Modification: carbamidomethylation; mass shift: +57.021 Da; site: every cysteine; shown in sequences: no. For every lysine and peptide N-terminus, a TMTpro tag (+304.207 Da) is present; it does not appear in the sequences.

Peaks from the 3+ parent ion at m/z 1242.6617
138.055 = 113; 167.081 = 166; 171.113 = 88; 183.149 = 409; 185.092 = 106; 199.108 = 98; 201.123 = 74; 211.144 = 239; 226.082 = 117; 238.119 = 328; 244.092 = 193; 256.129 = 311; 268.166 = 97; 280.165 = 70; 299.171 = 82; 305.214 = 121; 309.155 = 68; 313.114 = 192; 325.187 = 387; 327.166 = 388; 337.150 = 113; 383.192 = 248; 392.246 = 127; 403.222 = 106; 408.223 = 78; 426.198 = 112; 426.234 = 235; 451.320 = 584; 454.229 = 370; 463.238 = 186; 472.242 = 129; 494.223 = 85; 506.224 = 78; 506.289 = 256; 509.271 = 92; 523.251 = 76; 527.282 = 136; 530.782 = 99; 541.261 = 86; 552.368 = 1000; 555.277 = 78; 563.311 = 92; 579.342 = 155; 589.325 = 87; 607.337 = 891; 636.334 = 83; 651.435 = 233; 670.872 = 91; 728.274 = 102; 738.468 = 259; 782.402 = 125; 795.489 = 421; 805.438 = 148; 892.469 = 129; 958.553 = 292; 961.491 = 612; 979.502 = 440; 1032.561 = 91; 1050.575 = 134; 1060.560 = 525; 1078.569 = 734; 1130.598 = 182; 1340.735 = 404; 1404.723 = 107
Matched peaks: 167.081 int PS-H2O, 171.113 int AV, 183.149 int PL-CO, 185.092 int PS, 199.108 int TP, 201.123 int VT, 211.144 int PL, 226.082 int NE-H2O, 238.119 int PSA-H2O, 244.092 int NE, 256.129 int PSA, 268.166 int PLG, 305.214 cleaved tag, 325.187 int PLN, 327.166 int PSAA, 383.192 int PLGD, 392.246 b1, 426.234 int TPLN, 451.320 y1, 454.229 int PLNE, 472.242 int PTSSV, 506.289 b2, 527.282 int PSAAVT, 541.261 int PLNES, 552.368 y2, 579.342 a3, 589.325 b3-H2O, 607.337 b3, 651.435 y3, 670.872 y10++, 738.468 y4, 795.489 y5, 805.438 b5, 892.469 b6, 958.553 y6, 961.491 b7-H2O, 979.502 b7, 1050.575 a8, 1060.560 b8-H2O, 1078.569 b8, 1130.598 y8, 1340.735 y10, 1404.723 b12
Top candidate: SNTPTSSVPSAAVTPLNESLQPLGDYGSVTK - 99%
Modified residues: only the fixed ones
Monoisotopic mass: 3724.9656 Da
Error: -0.6 ppm

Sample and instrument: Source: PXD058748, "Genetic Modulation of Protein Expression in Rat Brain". Sample origin: Rattus norvegicus. Recorded for this sample: material: whole brain. Protein cleavage by trypsin. Precursors were fragmented using HCD; instrument: Orbitrap Fusion.